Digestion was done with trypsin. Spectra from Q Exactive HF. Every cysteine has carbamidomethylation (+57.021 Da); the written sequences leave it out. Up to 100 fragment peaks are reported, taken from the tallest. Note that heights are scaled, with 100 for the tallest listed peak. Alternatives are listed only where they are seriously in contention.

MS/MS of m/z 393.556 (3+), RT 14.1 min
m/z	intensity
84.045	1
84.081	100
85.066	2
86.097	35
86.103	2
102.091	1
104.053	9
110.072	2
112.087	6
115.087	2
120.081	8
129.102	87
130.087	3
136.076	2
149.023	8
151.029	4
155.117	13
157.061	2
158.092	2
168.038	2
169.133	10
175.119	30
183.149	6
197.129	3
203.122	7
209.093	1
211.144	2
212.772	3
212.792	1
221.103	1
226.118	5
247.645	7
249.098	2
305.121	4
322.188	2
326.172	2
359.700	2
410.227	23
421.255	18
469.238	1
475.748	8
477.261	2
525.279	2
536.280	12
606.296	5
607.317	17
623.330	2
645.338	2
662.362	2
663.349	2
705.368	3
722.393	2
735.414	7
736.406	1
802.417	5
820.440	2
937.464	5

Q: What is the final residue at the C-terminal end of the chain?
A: R, arginine.

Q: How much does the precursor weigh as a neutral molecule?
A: Applying (m/z − 1.00728) × 3 yields 1177.646 Da.

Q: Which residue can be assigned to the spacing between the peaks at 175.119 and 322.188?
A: That is a gap of 147.069, so it matches phenylalanine (F) (residue mass 147.068).

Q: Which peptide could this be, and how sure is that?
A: {"IKSDKADVFR": "99%"}

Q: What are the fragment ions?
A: 84.081 is imm K-NH3, 86.097 is imm L/I, 175.119 is y1+, 421.255 is y3+, 607.317 is y5+, 536.280 is y4+, 120.081 is imm F, 735.414 is y6+, 112.087 is imm R-NH3, 937.464 is y8+, 158.092 is y1-NH3+, 322.188 is y2+, 359.700 is y6-NH3++, 469.238 is y8++

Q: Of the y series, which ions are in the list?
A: y1, y2, y3, y4, y5, y6 and y8.